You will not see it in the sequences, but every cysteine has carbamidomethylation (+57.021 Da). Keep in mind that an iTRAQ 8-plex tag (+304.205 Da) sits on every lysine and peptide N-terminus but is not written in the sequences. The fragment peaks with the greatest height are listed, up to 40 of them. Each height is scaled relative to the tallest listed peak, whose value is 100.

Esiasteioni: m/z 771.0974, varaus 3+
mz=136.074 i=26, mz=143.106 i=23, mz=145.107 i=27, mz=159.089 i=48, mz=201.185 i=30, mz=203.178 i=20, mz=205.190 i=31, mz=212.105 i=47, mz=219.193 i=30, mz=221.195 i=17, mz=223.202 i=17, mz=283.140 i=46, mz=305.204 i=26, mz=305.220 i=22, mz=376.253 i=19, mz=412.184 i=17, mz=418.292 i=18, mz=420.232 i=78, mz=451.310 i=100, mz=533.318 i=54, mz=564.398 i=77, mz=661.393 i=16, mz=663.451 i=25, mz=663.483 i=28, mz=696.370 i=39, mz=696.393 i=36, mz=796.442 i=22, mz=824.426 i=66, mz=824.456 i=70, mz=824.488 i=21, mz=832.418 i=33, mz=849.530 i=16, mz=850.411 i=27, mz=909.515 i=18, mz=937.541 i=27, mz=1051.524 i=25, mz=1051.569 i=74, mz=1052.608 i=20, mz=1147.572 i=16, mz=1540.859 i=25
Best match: DLYQLNPNAEWVIK (confidence 99%)
PTMs: only the fixed ones; Chemical formula: C93[13C]14H167N25[15N]2O29; Precursor mass error: -5.6 ppm; Share of listed intensity explained: 51%; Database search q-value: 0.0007; Residues the ladder does not order: P7-W11
Fragment ions:
136.074  immonium Y
159.089  immonium W
283.140  int. PNA
412.184  int. PNAE
420.232  b1
451.310  y1
533.318  b2
564.398  y2
663.483  y3
696.393  b3
796.442  a4
824.456  b4
937.541  b5
1051.569  b6

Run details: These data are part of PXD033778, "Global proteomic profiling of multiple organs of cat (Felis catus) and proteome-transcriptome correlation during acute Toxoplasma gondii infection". Organism(s): Felis catus. Experimental condition: time: 7 days post-infection. Proteins were proteolysed with trypsin. Analysis was carried out on TripleTOF 5600.